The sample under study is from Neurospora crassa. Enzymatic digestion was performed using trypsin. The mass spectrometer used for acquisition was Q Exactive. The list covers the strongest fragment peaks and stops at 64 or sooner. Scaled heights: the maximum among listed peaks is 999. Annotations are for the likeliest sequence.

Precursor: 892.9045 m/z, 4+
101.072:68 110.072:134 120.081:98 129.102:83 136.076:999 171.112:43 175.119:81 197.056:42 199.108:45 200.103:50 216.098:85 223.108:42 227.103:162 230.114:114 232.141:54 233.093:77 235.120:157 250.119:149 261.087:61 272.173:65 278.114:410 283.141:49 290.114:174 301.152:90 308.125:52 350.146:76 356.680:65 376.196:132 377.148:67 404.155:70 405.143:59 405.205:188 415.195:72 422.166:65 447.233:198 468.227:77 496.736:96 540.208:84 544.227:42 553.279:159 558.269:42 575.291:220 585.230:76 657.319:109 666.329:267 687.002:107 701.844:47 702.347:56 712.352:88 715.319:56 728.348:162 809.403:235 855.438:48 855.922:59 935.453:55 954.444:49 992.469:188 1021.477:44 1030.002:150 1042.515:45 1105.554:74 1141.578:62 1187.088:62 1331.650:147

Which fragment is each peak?
  175.119 y1 +R
  232.141 y2 +G
  376.196 y4 +GS
  447.233 y5 +A
  575.291 y6 +Q
  712.352 y7 +H
  356.680 y7++
  809.403 y8 +P
  405.205 y8++
  715.319 y14++
  308.125 b3 +GSY
  422.166 b4 +N
  585.230 b5 +Y
  558.269 y6-NH3
  935.453 y10-H3PO4
  468.227 y10-H3PO4++
  992.469 y11-H3PO4
  496.736 y11-H3PO4++
  1105.554 y12-H3PO4
  553.279 y12-H3PO4++
  1331.650 y14-H3PO4
  666.329 y14-H3PO4++
  701.844 y15-H3PO4++
  855.438 y18-H3PO4++
  1030.002 y21-H3PO4++
  1187.088 y24-H3PO4++
  290.114 b3-H2O
  404.155 b4-H2O
  405.143 b4-NH3
  171.112 AV internal
  199.108 PE-CO internal
  200.103 QA internal
  216.098 NT internal
  227.103 PE internal
  230.114 TQ internal
  235.120 PH internal
  250.119 YN-CO internal
  278.114 YN internal
  283.141 TQA-H2O internal
  301.152 TQA internal
  350.146 PHD internal
  415.195 NTQA internal
  544.227 PHDHG internal
  101.072 Imm-Q
  110.072 Imm-H
  136.076 Imm-Y
  702.347 y15-H3PO4++ iso1

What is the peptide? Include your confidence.
- GSYNYNTQAVNSLPHDHGLAPEIGGS[+79.9663]PHQAGSGR, 99%

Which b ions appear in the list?
b3, b4 and b5.

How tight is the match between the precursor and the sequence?
That is an error of -0.8 ppm, since the calculated m/z is 892.9052.

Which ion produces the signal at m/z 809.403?
mz=809.403; ion=y8; description=the last 8 residues (PHQAGSGR), charge 1+